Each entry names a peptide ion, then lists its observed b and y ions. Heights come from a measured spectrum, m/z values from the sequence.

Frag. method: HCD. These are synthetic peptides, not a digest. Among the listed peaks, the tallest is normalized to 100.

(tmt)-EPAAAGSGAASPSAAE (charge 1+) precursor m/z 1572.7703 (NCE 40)
148.060 = 4 <y_1>;
219.098 = 3 <y_2>;
290.135 = 1 <y_3>;
359.213 = 100 <b_1>;
377.167 = 1 <y_4>;
456.266 = 25 <b_2>;
474.219 = 7 <y_5>;
527.303 = 47 <b_3>;
598.340 = 47 <b_4>;
669.377 = 19 <b_5>;
726.398 = 12 <b_6>;
813.430 = 7 <b_7>;
870.452 = 17 <b_8>;
941.489 = 13 <b_9>;
1012.526 = 4 <b_10>;
1099.558 = 2 <b_11>

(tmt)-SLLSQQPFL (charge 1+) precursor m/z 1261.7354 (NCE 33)
279.170 = 7 <y_2>;
317.202 = 17 <b_1>;
376.223 = 12 <y_3>;
430.286 = 44 <b_2>;
504.282 = 2 <y_4>;
543.370 = 57 <b_3>;
630.402 = 40 <b_4>;
758.461 = 63 <b_5>;
886.520 = 100 <b_6>;
983.572 = 2 <b_7>;
1130.641 = 8 <b_8>

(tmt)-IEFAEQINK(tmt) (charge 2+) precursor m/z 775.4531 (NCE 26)
343.254 = 90 <b_1>;
376.276 = 63 <y_1>;
472.297 = 100 <b_2>;
490.319 = 93 <y_2>;
603.403 = 53 <y_3>;
619.365 = 53 <b_3>;
690.402 = 50 <b_4>;
731.461 = 56 <y_4>;
819.445 = 67 <b_5>;
860.504 = 46 <y_5>;
931.541 = 57 <y_6>;
947.504 = 61 <b_6>;
1060.588 = 54 <b_7>;
1078.609 = 77 <y_7>;
1174.631 = 26 <b_8>;
1207.652 = 96 <y_8>

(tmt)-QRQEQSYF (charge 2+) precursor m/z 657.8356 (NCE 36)
166.086 = 32 <y_1>;
329.150 = 26 <y_2>;
358.229 = 18 <b_1>;
386.219 = 58 <b_4++>;
450.248 = 66 <b_5++>;
493.764 = 100 <b_6++>;
514.330 = 13 <b_2>;
575.296 = 55 <b_7++>;
771.431 = 30 <b_4>;
899.490 = 24 <b_5>;
957.442 = 20 <y_7>;
986.522 = 40 <b_6>;
1149.585 = 9 <b_7>

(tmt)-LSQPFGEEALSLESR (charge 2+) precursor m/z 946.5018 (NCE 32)
175.119 = 18 <y_1>;
262.151 = 56 <y_2>;
343.254 = 58 <b_1>;
391.194 = 5 <y_3>;
430.286 = 41 <b_2>;
504.278 = 5 <y_4>;
558.345 = 100 <b_3>;
591.310 = 11 <y_5>;
655.398 = 3 <b_4>;
667.833 = 4 <y_12++>;
704.394 = 6 <y_6>;
775.431 = 20 <y_7>;
802.466 = 14 <b_5>;
859.488 = 6 <b_6>;
904.473 = 14 <y_8>;
988.530 = 14 <b_7>;
1033.516 = 3 <y_9>;
1090.537 = 13 <y_10>;
1117.573 = 13 <b_8>;
1188.610 = 11 <b_9>;
1237.606 = 6 <y_11>;
1301.694 = 9 <b_10>;
1334.659 = 69 <y_12>;
1388.726 = 5 <b_11>;
1462.717 = 6 <y_13>;
1501.810 = 2 <b_12>;
1549.749 = 26 <y_14>;
1630.853 = 8 <b_13>;
1717.885 = 4 <b_14>

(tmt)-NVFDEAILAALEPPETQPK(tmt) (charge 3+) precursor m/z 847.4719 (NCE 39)
344.213 = 5 <b_1>;
376.276 = 9 <y_1>;
443.282 = 11 <b_2>;
464.769 = 11 <y_6++>;
473.328 = 100 <y_2>;
513.295 = 65 <y_7++>;
590.350 = 7 <b_3>;
601.387 = 7 <y_3>;
702.435 = 11 <y_4>;
705.377 = 19 <b_4>;
831.477 = 6 <y_5>;
834.419 = 27 <b_5>;
905.457 = 88 <b_6>;
928.530 = 15 <y_6>;
1018.541 = 50 <b_7>;
1025.583 = 45 <y_7>;
1131.625 = 11 <b_8>;
1154.625 = 3 <y_8>;
1202.662 = 8 <b_9>;
1273.699 = 6 <b_10>

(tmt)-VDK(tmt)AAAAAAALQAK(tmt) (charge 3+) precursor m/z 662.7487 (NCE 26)
288.189 = 5 <y_3++>;
344.731 = 5 <y_4++>;
376.276 = 38 <y_1>;
436.784 = 5 <b_4++>;
444.266 = 10 <b_2>;
447.313 = 57 <y_2>;
472.302 = 14 <b_5++>;
507.821 = 19 <b_6++>;
543.340 = 33 <b_7++>;
575.371 = 57 <y_3>;
578.858 = 52 <b_8++>;
614.377 = 71 <b_9++>;
649.895 = 100 <b_10++>;
688.456 = 29 <y_4>;
706.437 = 62 <b_11++>;
759.493 = 14 <y_5>;
770.467 = 33 <b_12++>;
771.990 = 10 <y_12++>;
805.985 = 19 <b_13++>;
830.530 = 10 <y_6>

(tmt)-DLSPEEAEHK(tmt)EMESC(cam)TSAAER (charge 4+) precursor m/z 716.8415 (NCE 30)
175.119 = 69 <y_1>;
345.197 = 31 <b_1>;
375.199 = 12 <y_3>;
446.236 = 100 <y_4>;
458.281 = 19 <b_2>;
532.287 = 50 <b_10+++>;
533.268 = 19 <y_5>;
545.313 = 69 <b_3>;
575.302 = 81 <b_11+++>;
588.945 = 31 <y_13+++>;
618.982 = 38 <b_12+++>;
619.299 = 50 <b_9++>;
631.959 = 6 <y_14+++>;
634.315 = 31 <y_6>;
655.638 = 12 <y_15+++>;
661.996 = 56 <b_13+++>;
691.007 = 25 <b_14+++>;
698.652 = 12 <y_16+++>;
744.350 = 6 <b_15+++>;
771.409 = 38 <b_5>;
774.018 = 6 <y_18+++>;
794.346 = 19 <y_7>;
814.385 = 56 <y_12++>;
830.722 = 6 <b_18+++>;
881.378 = 38 <y_8>;
882.914 = 44 <y_13++>;
897.416 = 6 <b_20+++>;
900.451 = 19 <b_6>;
947.435 = 19 <y_14++>;
971.488 = 19 <b_7>;
982.954 = 12 <y_15++>;
1010.421 = 19 <y_9>;
1100.531 = 25 <b_8>;
1141.461 = 12 <y_10>;
1270.504 = 19 <y_11>

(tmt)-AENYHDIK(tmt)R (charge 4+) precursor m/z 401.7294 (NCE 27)
175.119 = 10 <y_1>;
266.692 = 3 <y_2++>;
299.854 = 37 <y_5+++>;
301.207 = 16 <b_1>;
323.234 = 35 <y_3++>;
354.208 = 15 <y_6+++>;
380.748 = 75 <y_4++>;
392.223 = 5 <y_7+++>;
430.250 = 31 <b_2>;
449.277 = 100 <y_5++>;
477.266 = 6 <b_8+++>;
480.225 = 13 <b_6++>;
530.809 = 19 <y_6++>;
544.293 = 58 <b_3>;
587.830 = 6 <y_7++>;
652.351 = 7 <y_8++>;
707.356 = 21 <b_4>